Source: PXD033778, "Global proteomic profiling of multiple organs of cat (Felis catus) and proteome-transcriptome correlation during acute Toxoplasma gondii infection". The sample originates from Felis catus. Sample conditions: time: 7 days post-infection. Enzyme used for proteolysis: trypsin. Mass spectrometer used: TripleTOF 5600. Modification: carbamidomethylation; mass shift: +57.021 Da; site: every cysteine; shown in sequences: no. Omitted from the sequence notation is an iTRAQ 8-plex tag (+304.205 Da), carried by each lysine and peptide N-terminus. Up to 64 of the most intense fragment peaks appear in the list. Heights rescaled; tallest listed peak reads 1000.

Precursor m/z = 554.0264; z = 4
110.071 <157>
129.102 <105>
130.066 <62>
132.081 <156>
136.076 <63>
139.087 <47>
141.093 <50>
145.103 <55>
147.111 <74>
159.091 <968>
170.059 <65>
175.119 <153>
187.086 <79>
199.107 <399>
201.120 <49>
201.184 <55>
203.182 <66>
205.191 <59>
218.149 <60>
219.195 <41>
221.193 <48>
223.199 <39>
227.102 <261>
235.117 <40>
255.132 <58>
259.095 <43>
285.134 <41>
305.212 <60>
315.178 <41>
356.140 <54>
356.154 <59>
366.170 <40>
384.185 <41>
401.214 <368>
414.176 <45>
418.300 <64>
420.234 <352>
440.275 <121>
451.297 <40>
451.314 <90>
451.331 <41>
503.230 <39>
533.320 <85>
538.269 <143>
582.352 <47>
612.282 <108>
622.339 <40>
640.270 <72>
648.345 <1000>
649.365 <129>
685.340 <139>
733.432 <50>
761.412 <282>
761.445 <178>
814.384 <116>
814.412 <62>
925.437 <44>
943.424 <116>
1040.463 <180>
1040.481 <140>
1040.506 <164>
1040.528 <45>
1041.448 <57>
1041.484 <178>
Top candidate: DLDLWPEPEEFHPER
P(correct): 0.99
Molecular formula: C94[13C]7H145N24[15N]O31
Mass error: +1.0 ppm
Intensity explained: 60%
Fragment ions:
imm(H) 110.071
imm(W) 159.091
y1 175.119
internal PE-CO 199.107
internal PE 227.102
internal HP 235.117
internal FH 285.134
tag ion 305.212
y3-NH3 384.185
y3 401.214
internal EFH 414.176
b1 420.234
b2 533.320
y4 538.269
internal PEEFH 640.270
b3 648.345
y5 685.340
b4 761.445
y6 814.384
y7 943.424
y8 1040.481